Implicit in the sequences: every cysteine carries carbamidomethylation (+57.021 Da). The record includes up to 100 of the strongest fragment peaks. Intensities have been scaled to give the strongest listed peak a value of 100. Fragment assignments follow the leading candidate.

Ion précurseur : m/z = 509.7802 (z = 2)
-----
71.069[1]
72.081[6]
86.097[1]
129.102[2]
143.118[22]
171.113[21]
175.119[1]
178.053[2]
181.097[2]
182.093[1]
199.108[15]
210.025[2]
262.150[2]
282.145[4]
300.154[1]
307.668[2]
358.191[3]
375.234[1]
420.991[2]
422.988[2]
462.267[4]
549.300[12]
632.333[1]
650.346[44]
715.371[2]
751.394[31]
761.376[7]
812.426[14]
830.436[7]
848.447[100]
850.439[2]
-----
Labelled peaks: y1 +R at 175.12; y2 +S at 262.15; y3 +I at 375.23; y4 +S at 462.27; y5 +S at 549.30; y6 +T at 650.35; y7 +T at 751.39; y8 +P at 848.45; b2 +AV at 171.11; y6-18 at 632.33; y8-18 at 830.44; a2 at 143.12; int. PT-18 at 181.10; int. PT at 199.11; int. PTT-18 at 282.15; int. PTT at 300.15; imm V at 72.08; imm L/I at 86.10
Likeliest peptide: AVPTTSSISR (high, 99%)
Molecular formula: C42H75N13O16 | Calculated mass: 1017.5455 Da | Explained intensity: 87% | Bond coverage: 8 of 9 | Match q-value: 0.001 | Protein match: Hypothetical lipoprotein (Fjoh_0405, A5FMX3) | Species: Flavobacterium johnsoniae | Precursor neutral mass: 1017.546 Da | Peptide ends: one end was not made by the enzyme | Residues the ladder does not order: A1-V2

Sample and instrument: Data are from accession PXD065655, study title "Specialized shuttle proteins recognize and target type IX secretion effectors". Material from Flavobacterium johnsoniae was analysed. Conditions of this sample: strain: CJ1827 (streptomycin-resistant derivative of ATCC 17061); material: cell lysate; medium: Casitone Yeast Extract (CYE); extract: anti-GFP co-immunoprecipitation after DSSO cross-linking. The enzyme used for digestion was trypsin. Data were collected on Q Exactive Plus. Processing: isotope clusters collapsed and converted to charge 1; other peaks left as measured.